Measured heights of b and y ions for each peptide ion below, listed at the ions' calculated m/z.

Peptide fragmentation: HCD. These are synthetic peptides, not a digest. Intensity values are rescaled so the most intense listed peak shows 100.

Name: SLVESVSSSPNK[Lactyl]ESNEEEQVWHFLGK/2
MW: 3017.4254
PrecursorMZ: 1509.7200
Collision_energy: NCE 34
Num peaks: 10
201.12 100 b2+
300.19 50 b3+
317.22 40 y3+
429.23 27 b4+
464.29 54 y4+
516.27 34 b5+
601.35 87 y5+
787.42 67 y6+
1602.75 31 y13+
1731.80 26 y14+

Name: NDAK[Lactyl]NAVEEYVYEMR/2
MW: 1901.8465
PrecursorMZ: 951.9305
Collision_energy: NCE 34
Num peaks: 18
175.12 31 y1+
230.08 72 b2+
301.11 45 b3+
306.16 47 y2+
435.20 12 y3+
501.23 20 b4+
598.27 38 y4+
615.27 5 b5+
686.31 17 b6+
697.33 21 y5+
860.40 41 y6+
989.44 44 y7+
1118.48 100 y8+
1217.55 82 y9+
1288.59 61 y10+
1402.63 91 y11+
1602.75 18 y12+
1673.78 5 y13+

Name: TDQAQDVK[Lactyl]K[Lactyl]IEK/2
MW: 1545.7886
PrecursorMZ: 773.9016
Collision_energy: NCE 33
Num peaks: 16
147.11 30 y1+
217.08 44 b2+
276.16 30 y2+
345.14 65 b3+
389.24 31 y3+
416.18 36 b4+
544.24 6 b5+
589.36 57 y4+
659.26 6 b6+
789.47 82 y5+
888.54 46 y6+
958.45 5 b8+
1003.57 100 y7+
1131.63 64 y8+
1202.66 67 y9+
1330.72 5 y10+

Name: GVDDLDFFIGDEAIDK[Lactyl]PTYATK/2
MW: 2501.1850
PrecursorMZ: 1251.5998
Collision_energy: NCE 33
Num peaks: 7
147.11 20 y1+
157.10 23 b2+
319.20 26 y3+
680.36 100 y6+
880.48 36 y7+
1480.72 22 y13+
1593.80 24 y14+

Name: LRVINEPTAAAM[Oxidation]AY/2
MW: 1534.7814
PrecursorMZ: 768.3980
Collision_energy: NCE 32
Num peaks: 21
182.08 67 y1+
253.12 33 y2+
400.15 35 y3+
411.75 5 b7++
462.27 22 b8++
471.19 8 y4+
482.34 6 b4+
497.79 77 b9++
533.31 100 b10++
568.82 38 b11++
596.39 19 b5+
613.27 4 y6+
642.34 7 b12++
725.43 74 b6+
811.37 10 y8+
822.48 5 b7+
923.53 28 b8+
994.57 47 b9+
1065.61 71 b10+
1136.64 75 b11+
1283.68 12 b12+